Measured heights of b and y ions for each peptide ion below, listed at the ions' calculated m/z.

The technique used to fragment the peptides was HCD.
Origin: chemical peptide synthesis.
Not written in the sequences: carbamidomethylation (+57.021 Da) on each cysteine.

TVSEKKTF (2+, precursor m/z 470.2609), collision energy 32
166.086 220 y1
201.123 370 b2
370.203 370 y6^2
395.229 360 y3
419.737 100 y7^2
523.324 290 y4
673.388 70 b6
739.398 999 y6
774.436 100 b7

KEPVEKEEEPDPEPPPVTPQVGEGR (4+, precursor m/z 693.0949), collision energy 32
175.119 60 y1
181.095 20 y3^2
232.140 110 y2
258.145 80 b2
323.169 20 y6^2
355.198 20 b3
361.183 20 y3
371.696 729 y7^2
418.204 270 y4
422.220 140 y8^2
454.266 50 b4
469.893 30 b12^3
512.907 50 b13^3
517.273 320 y5
520.280 60 y10^2
545.258 60 b14^3
549.769 40 b9^2
568.807 370 y11^2
577.609 10 b15^3
583.309 40 b5
598.296 20 b10^2
609.960 10 b16^3
617.333 390 y12^2
645.331 180 y6
655.809 400 b11^2
676.665 10 b18^3
704.336 100 b12^2
711.404 10 b6
742.384 949 y7
768.857 999 b13^2
817.383 160 b14^2
843.432 210 y8
865.910 40 b15^2
942.500 50 y9
963.970 50 b17^2
965.463 10 y18^2
1014.494 20 b18^2
1039.553 210 y10
1098.531 60 b9
1136.606 60 y11
1310.611 60 b11
1536.706 30 b13

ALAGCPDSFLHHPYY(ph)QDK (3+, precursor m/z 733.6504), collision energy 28
147.113 40 y1
185.128 480 b2
256.166 110 b3
262.140 10 y2
313.187 50 b4
390.198 20 y3
447.176 20 y6^2
473.218 40 b5
633.228 40 y4
757.827 130 y11^2
863.867 999 y13^2
893.344 300 y6
943.882 90 y14^2
972.393 420 y15^2
1007.911 609 y16^2
1030.403 110 y7
1167.462 70 y8
1280.546 20 y9
1726.726 20 y13

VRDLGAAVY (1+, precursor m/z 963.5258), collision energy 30
256.177 549 b2
371.204 988 b3
484.288 230 b4
541.309 154 b5
612.346 351 b6
683.383 571 b7
782.452 999 b8

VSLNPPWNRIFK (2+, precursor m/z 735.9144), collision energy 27
147.113 80 y1
187.108 130 b2
294.181 80 y2
300.192 60 b3
407.265 10 y3
414.235 240 b4
480.774 40 y7^2
511.287 30 b5
529.301 999 y8^2
563.366 20 y4
586.322 280 y9^2
589.327 20 b10^2
642.864 140 y10^2
662.862 30 b11^2
677.409 30 y5
686.380 140 y11^2
863.489 20 y6
960.541 240 y7
1057.594 849 y8
1064.564 10 b9
1171.637 120 y9
1177.648 60 b10
1324.716 50 b11

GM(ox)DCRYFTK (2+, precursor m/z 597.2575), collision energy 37
147.113 999 y1
205.064 190 b2
248.160 829 y2
318.615 40 b5^2
320.091 60 b3
395.229 180 y3
400.147 30 b6^2
437.716 559 y6^2
495.229 140 y7^2
558.292 110 y4
568.747 30 y8^2
636.223 200 b5
714.393 70 y5
799.286 180 b6
874.424 370 y6
946.355 140 b7
989.451 410 y7
1047.402 50 b8

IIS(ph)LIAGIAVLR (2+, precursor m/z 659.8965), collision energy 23
175.119 30 y1
227.175 220 b2
288.203 90 y2
387.271 100 y3
394.174 130 b3
458.309 240 y4
507.258 120 b4
546.812 20 y10^2
571.393 90 y5
603.354 100 y11^2
620.342 290 b5
628.414 629 y6
691.379 130 b6
699.451 999 y7
748.400 30 b7
812.535 360 y8
861.485 40 b8
925.619 80 y9
932.522 30 b9
1031.590 20 b10
1092.618 390 y10
1144.674 10 b11